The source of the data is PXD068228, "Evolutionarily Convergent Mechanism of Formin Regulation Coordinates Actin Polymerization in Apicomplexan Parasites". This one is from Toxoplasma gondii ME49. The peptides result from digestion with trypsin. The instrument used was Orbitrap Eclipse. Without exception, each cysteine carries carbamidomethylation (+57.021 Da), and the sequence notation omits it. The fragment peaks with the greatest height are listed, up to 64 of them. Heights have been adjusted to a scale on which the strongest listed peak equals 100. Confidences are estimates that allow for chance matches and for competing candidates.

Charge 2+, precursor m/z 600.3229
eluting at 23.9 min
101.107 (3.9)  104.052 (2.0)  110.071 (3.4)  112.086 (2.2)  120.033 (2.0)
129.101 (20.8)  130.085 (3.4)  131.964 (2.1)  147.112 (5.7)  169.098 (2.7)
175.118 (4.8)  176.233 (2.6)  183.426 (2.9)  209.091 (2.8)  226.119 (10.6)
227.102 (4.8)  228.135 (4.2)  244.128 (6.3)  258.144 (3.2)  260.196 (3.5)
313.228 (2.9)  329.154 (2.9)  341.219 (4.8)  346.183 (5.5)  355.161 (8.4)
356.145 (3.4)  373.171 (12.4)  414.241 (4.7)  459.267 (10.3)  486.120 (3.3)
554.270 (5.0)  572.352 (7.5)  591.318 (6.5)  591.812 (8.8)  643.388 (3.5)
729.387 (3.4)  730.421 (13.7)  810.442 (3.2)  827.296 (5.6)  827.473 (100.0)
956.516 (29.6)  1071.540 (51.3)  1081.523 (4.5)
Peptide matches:
1) KDEPSAILGNR (prob. 99%)
PTMs: none
Chemical formula: C50H86N16O18
Mass error: +0.5 ppm
Backbone bonds with an ion: 9 of 10
Protein match: Micronemal protein 15 (MIC15, Q1PA41)
Residues: 1448-1458
Organism: Toxoplasma gondii
Measured neutral mass: 1198.631 Da
What each peak is: 101.107 a1+, 112.086 imm. R-NH3, 175.118 y1+, 226.119 b2-H2O+, 227.102 b2-NH3+, 244.128 b2+, 329.154 y3-NH3+, 346.183 y3+, 355.161 b3-H2O+, 356.145 b3-NH3+, 373.171 b3+, 414.241 y8++, 459.267 y4+, 572.352 y5+, 591.318 precursor-H2O++, 591.812 precursor-NH3++, 643.388 y6+, 730.421 y7+, 810.442 y8-NH3+, 827.473 y8+, 956.516 y9+, 1071.540 y10+